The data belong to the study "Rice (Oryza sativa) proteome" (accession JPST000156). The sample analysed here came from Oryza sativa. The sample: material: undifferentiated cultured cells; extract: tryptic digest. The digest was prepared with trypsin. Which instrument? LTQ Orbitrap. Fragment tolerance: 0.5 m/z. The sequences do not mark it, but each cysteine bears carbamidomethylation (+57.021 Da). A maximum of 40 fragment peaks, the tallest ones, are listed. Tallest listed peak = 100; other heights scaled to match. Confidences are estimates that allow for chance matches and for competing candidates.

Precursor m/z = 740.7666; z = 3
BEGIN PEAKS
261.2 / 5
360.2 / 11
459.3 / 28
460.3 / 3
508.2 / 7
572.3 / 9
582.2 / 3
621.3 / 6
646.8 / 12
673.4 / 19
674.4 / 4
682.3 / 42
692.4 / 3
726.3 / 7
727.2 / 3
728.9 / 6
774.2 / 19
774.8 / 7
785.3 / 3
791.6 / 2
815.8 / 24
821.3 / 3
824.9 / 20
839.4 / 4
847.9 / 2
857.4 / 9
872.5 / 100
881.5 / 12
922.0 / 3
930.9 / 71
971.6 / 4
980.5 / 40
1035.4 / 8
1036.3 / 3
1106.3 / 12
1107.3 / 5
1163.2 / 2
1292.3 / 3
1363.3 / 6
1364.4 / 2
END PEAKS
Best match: APLLIIAEDVAGEALATLVVNK
Confidence: secure, 99%
Theoretical neutral mass: 2219.2777 Da
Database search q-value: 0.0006
Neutral mass: 2219.278 Da
Interpreted peaks: y2 (261.2); y3 (360.2); y4 (459.3); y4 13C (460.3); b5 (508.2); y5 (572.3); b12^2 (582.2); b6 (621.3); b13^2 (646.8); y6 (673.4); b14^2 (682.3); b7 (692.4); y7-18 (726.3); y7-18 13C (727.2); b16^2 (774.2); b17-18^2 (815.8); b8 (821.3); b17^2 (824.9); y8-18 (839.4); y17-18^2 (847.9); y8 (857.4); b18-18^2 (872.5); b18^2 (881.5); b19-18^2 (922.0); b19^2 (930.9); b20-18^2 (971.6); b20^2 (980.5); b10 (1035.4); b10 13C (1036.3); b11 (1106.3); b11 13C (1107.3)